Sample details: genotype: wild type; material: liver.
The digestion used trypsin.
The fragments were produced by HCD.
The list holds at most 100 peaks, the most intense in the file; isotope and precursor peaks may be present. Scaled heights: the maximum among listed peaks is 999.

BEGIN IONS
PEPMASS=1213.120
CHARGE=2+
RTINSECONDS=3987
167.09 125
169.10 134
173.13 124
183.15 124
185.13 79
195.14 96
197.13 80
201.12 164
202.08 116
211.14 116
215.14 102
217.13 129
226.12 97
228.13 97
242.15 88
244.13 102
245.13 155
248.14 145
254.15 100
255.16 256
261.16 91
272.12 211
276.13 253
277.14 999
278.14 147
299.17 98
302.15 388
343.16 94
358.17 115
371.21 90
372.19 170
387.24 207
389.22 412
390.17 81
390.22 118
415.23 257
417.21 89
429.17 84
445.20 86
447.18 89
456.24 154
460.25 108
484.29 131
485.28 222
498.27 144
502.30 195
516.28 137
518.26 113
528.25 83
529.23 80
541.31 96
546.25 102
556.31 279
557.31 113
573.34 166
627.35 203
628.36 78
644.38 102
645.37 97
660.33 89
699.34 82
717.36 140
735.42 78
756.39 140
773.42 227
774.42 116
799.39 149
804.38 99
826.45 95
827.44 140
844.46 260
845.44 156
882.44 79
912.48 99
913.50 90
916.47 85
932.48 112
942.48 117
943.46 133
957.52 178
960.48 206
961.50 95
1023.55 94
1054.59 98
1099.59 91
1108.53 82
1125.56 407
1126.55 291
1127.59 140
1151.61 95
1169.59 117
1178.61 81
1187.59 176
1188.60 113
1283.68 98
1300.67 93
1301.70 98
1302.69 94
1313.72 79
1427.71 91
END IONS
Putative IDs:
1) QFLLAAEAIDDIPFGITSNSGVF (90%)
Mods: none; Matched intensity: 43%; Cleavages seen: 10 of 22; Order not fixed by the main ion series: Q1-F2, P13-F23
Ions assigned: y11 at 1125.56, b2 at 276.13, b3 at 389.22, b4 at 502.30, b5 at 573.34, b6 at 644.38, b7 at 773.42, b8 at 844.46, b9 at 957.52, b11 at 1187.59, b12 at 1300.67, y11-NH3 at 1108.53, b3-H2O at 371.21, b3-NH3 at 372.19, b4-H2O at 484.29, b4-NH3 at 485.28, b5-NH3 at 556.31, b6-NH3 at 627.35, b7-NH3 at 756.39, b8-H2O at 826.45, b8-NH3 at 827.44, b11-H2O at 1169.59, a2 at 248.14, int SGV-H2O at 226.12, int SGV at 244.13, int AAE at 272.12, int PFG at 302.15, int AAEA at 343.16, int NSGV at 358.17, int IPFG at 415.23, int PFGIT at 516.28, b3 isotope at 390.22, b5-NH3 isotope at 557.31, b6-NH3 isotope at 628.36, b7 isotope at 774.42, b11 isotope at 1188.60